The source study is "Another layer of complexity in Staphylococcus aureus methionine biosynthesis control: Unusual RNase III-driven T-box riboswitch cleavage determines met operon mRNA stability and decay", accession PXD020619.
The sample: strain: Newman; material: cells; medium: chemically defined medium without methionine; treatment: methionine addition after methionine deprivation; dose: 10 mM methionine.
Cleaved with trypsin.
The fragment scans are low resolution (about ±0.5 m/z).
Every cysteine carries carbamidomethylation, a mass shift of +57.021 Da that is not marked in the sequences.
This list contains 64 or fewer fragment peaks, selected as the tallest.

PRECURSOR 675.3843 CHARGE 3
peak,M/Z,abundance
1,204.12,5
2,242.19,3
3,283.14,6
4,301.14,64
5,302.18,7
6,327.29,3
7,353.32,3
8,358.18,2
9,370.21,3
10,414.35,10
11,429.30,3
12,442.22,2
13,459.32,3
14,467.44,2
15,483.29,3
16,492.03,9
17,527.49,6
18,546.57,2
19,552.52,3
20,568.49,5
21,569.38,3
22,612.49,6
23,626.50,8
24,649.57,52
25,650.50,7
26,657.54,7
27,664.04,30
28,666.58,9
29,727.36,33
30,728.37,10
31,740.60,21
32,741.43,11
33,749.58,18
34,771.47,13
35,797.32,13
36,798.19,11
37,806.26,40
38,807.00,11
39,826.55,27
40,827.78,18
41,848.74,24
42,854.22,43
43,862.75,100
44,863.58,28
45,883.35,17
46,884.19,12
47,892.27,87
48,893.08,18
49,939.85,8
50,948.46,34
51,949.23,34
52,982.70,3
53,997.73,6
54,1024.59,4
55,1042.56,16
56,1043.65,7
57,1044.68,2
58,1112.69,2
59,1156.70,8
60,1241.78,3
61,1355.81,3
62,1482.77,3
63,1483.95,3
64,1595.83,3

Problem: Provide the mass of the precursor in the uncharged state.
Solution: Using (m/z − 1.00728) × 3, the mass is 2023.131 Da.

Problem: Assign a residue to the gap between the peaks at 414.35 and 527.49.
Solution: That is a gap of 113.14, so it matches leucine or isoleucine (L/I) (residue mass 113.08).

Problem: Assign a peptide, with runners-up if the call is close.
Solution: {"KLQLEDVSENKNVIIPGK": "99%"}

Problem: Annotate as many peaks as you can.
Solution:
204.12	y2
301.14	y3
414.35	y4
527.49	y5
626.50	y6
982.70	y9
492.03	y9^2
649.57	y12^2
771.47	y14^2
552.52	y15^3
892.27	y16^2
948.46	y17^2
242.19	b2
370.21	b3
483.29	b4
612.49	b5
727.36	b6
826.55	b7
1042.56	b9
1156.70	b10
749.58	b13^2
806.26	b14^2
862.75	b15^2
283.14	y3-H2O
353.32	b3-NH3
1024.59	b9-H2O
740.60	y7 or b13-H2O^2
797.32	b14-H2O^2 or b14-NH3^2
883.35	y16-H2O^2 or y16-NH3^2
939.85	b17^2 or y17-H2O^2
728.37	b6 isotope
1043.65	b9 isotope

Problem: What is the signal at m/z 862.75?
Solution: m/z: 862.75 | Ion: b15^2 | Description: the first 15 residues (KLQLEDVSENKNVII), charge 2+